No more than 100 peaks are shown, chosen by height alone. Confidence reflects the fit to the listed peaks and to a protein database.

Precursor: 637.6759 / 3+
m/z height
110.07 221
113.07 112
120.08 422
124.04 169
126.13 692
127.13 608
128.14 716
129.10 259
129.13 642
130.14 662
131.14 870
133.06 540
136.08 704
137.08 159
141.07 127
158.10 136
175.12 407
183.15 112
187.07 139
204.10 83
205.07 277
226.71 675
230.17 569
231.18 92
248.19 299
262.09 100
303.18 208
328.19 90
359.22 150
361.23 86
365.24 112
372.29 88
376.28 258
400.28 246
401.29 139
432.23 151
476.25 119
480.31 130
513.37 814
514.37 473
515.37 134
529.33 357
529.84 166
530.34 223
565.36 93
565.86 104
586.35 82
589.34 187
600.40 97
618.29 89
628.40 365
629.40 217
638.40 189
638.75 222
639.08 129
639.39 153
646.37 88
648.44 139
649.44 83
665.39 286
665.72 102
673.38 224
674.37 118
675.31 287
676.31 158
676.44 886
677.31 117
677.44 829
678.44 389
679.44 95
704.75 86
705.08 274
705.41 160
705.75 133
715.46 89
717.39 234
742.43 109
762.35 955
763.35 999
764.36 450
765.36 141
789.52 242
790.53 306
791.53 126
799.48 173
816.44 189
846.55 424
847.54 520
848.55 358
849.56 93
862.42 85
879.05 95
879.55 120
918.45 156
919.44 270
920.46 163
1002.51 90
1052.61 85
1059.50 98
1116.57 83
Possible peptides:
1. [TMT6plex]-GLLYLGM[Oxidation]GVSGGEEGAR (confident, 99%)
Modifications: a TMT 6/10/11-plex tag on the N-terminus and oxidation on M7
Elemental formula: C79[13C]4H136N21[15N]O27S
Calculated monoisotopic mass: 1909.9771 Da
Mass error: +15.1 ppm
Explained intensity: 45%
Bond coverage: 12 of 16
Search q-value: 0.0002
Order not fixed by the main ion series: G1-L2, G8-V9, G12-E13, G15-A16
Ion assignments:
126.13: reporter
127.13: reporter
128.14: reporter
129.13: reporter
130.14: reporter
131.14: reporter
136.08: imm. Y
137.08: imm. Y iso1
158.10: y1-NH3
175.12: y1
230.17: tag ion
231.18: tag ion iso1
262.09: int GM[Oxidation]G
303.18: y3
372.29: a2
400.28: b2
401.29: b2 iso1
432.23: y4
513.37: b3
514.37: b3 iso1
515.37: b3 iso2
618.29: y6
648.44: a4
649.44: a4 iso1
675.31: y7
676.31: y7 iso1
676.44: b4
677.31: y7 iso2
762.35: y8
789.52: b5
846.55: b6
918.45: y10

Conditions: The sample under study is from Arabidopsis thaliana. The sample: material: whole seedlings. The proteins had been digested by trypsin. Precursors were fragmented using HCD; instrument: Q Exactive.